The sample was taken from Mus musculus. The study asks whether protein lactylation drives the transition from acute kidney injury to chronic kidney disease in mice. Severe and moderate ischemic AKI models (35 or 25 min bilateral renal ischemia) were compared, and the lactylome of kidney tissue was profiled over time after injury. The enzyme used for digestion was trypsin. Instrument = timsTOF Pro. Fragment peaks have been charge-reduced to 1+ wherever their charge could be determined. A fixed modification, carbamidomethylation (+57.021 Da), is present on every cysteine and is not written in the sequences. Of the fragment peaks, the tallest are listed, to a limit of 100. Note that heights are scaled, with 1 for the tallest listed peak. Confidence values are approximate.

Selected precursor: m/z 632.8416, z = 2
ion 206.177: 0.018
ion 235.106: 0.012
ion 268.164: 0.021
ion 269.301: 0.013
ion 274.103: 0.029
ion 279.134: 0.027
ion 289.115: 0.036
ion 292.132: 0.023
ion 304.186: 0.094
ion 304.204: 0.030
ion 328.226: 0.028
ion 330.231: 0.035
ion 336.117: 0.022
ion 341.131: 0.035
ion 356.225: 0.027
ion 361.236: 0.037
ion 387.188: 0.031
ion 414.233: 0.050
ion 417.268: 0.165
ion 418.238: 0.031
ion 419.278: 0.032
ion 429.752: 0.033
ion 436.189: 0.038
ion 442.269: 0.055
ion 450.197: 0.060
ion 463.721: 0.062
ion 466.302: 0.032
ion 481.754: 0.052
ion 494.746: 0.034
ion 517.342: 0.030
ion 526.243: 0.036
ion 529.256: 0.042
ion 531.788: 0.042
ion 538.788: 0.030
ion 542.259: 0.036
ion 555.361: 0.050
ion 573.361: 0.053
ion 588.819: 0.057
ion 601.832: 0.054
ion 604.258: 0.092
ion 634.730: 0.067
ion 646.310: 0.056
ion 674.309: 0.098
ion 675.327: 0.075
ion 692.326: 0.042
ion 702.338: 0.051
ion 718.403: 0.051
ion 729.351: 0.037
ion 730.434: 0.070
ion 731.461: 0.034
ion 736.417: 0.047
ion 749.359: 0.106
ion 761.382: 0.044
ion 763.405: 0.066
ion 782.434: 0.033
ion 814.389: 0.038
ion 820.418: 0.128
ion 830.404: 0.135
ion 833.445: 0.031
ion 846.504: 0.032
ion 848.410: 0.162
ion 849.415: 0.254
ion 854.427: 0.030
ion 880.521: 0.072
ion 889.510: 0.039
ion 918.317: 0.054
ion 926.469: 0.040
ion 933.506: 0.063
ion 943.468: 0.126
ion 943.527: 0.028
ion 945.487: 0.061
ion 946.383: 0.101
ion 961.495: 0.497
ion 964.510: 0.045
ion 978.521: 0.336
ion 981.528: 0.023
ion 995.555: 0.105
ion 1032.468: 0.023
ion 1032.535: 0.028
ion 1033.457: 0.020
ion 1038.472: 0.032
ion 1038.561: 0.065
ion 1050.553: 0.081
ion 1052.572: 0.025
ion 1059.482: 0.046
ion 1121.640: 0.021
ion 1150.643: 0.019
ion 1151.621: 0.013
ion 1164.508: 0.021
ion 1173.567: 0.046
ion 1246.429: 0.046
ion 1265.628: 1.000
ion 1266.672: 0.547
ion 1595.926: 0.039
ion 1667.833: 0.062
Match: TIAQDYGVLK[+86.0368]A
Confidence: 0.90
Modifications: hydroxyisobutyrylation on K10; Formula: C57H93N13O19; Matched intensity: 27%; Bonds covered: 7 of 10; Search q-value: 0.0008; Measured neutral mass: 1263.669 Da; Peptide ends: one end was not made by the enzyme; Residues the ladder does not order: T1-I2, A3-Q4, K10-A11
Interpreted peaks:
268.164,b3-H2O
304.186,y2
336.117,int. DYG
414.233,b4
417.268,y3
481.754,y8-NH3++
529.256,b5
573.361,y5
674.309,b6-H2O
692.326,b6
736.417,y6
749.359,b7
820.418,a8
830.404,b8-H2O
833.445,y7-H2O
848.410,b8
933.506,a9
961.495,b9
1032.535,y9-H2O
1050.553,y9